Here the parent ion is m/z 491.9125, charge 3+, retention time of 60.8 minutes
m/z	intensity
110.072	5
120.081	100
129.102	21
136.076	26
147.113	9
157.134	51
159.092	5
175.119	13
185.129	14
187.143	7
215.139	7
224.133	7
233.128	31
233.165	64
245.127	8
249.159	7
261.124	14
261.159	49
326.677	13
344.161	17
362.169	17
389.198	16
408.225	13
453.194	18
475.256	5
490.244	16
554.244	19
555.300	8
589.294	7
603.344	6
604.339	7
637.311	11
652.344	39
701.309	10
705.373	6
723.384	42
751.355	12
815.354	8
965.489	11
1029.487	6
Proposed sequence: ALPYTINFTMM[Oxidation]R
Certainty: 55%
Could also be: ALPYTINFTM[Oxidation]MR (45%)
The doubt is over which residue is modified.
Observed mass: 1472.716 Da
Annotation (best match): imm(F) (120.081), imm(Y) (136.076), a2 (157.134), y1 (175.119), b2 (185.129), internal PYT-H2O (344.161), internal PYT (362.169), y3-CH4SO (389.198), y3 (453.194), internal LPYT (475.256), y4-CH4SO (490.244), y4 (554.244), internal PYTIN (589.294), y5-CH4SO (637.311), y5 (701.309), y6-CH4SO (751.355), y6 (815.354), y8-CH4SO (965.489), y8 (1029.487)

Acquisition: Taxon: Maribacter sp. MAR_2009_72. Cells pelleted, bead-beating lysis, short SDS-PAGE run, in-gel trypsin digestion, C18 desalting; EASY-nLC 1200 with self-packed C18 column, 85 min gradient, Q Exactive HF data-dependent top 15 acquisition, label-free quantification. Conditions of this sample: strain: MAR_2009_72 (DSM 29384); material: cells; medium: HaHa_100V with 0.3 g/L casamino acids; treatment: galactose; dose: 2 g/L; time: harvest at OD600 0.25. Cleavage enzyme: trypsin. Instrument: Q Exactive HF (fragmentation by HCD).